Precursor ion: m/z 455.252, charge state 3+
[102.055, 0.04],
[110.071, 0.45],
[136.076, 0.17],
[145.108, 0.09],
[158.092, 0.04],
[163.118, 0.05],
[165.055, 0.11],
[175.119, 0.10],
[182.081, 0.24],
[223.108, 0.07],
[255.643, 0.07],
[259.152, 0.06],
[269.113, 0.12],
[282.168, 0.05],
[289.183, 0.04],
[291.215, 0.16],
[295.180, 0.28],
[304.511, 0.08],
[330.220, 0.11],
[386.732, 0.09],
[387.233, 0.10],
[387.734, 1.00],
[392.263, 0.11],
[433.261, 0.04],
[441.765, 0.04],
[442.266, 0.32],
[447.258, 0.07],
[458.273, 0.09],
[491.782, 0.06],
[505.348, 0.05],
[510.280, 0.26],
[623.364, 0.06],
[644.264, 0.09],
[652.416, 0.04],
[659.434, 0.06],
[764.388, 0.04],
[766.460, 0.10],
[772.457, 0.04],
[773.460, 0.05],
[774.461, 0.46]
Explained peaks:
m/z 182.081: y_1 +Y
m/z 269.113: y_2 +S
m/z 659.434: b_3 +[+144.1021]-K[+144.1021]IE
m/z 330.220: b_3++
m/z 774.461: b_4 +D
m/z 387.734: b_4++
m/z 491.782: b_6++ +HA
m/z 447.258: b_5-H2O++
m/z 102.055: imm E
m/z 110.071: imm H
m/z 136.076: imm Y
m/z 145.108: tag ion
Peptide candidates:
* [+144.1021]-K[+144.1021]IEDHAISY	95%
Monoisotopic mass: 1362.7387 Da
Explained intensity: 52%
Bonds covered: 5 of 8
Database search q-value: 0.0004
Species: Mus musculus
Neutral mass: 1362.734 Da
Stretches of unproven order: K1-E3, H5-A6

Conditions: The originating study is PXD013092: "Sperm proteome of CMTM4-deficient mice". The sample was sourced from Mus musculus. The peptides come from proteins digested with trypsin. These spectra were measured on Q Exactive.